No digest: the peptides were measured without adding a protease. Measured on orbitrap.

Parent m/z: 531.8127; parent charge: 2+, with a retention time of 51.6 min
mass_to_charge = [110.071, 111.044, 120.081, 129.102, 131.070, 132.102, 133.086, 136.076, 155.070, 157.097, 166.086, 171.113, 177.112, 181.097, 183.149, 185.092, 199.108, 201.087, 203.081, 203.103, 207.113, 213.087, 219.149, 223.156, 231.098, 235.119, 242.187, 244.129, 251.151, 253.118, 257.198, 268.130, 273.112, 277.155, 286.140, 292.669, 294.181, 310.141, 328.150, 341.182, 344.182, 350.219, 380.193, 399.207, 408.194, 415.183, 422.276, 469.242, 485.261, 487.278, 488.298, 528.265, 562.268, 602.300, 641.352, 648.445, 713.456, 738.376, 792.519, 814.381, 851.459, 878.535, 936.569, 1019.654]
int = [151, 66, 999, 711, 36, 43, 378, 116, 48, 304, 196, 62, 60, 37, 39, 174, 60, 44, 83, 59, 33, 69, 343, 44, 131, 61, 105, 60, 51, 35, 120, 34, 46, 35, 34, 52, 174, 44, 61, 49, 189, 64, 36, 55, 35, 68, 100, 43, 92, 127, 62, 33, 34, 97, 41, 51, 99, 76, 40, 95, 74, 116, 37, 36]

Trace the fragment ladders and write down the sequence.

The neutral mass calculated from the precursor m/z 531.8127 and charge 2+ is 1061.611 Da.

The y ladder begins at 19.018 (water plus a proton) and is read from the C-terminus:
y1 166.086: +147.068 = F
y2 294.181: +128.095 = K
y3 422.276: +128.095 = K
y5 648.445: +226.169 = perhaps L/I + L/I
y7 878.535: +230.090 = perhaps E + T, or M + V (order unknown)
Interval from the last y ion to the full peptide (MH+): 184.08 = perhaps P + S (order unknown)

The b series is read from the N-terminus and starts from a proton (1.007):
b2 185.092: +184.085 = perhaps P + S (order unknown)
b3 286.140: +101.048 = T
b4 415.183: +129.043 = E
b5 528.265: +113.082 = L/I
b6 641.352: +113.087 = L/I
What remains between the final b ion and the whole peptide (MH+, less water)? 403.26 = an unassigned stretch

Together the steps give <gap 184.085>TELLKKF, with each open stretch written as its mass. Any L could be I.

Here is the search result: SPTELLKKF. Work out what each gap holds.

The gap of 184.085 is SP, calculated 184.085.
Whole peptide: calculated 1061.612 Da, measured 1061.611.

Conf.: 99%
Ions assigned: 120.081 -> F immonium; 157.097 -> a2; 166.086 -> y1; 185.092 -> b2; 268.130 -> b3-H2O; 277.155 -> y2-NH3; 286.140 -> b3; 294.181 -> y2; 310.141 -> internal-PTE-H2O; 328.150 -> internal-PTE; 344.182 -> internal-TEL; 415.183 -> b4; 422.276 -> y3; 488.298 -> y8++; 528.265 -> b5; 641.352 -> b6; 648.445 -> y5; 878.535 -> y7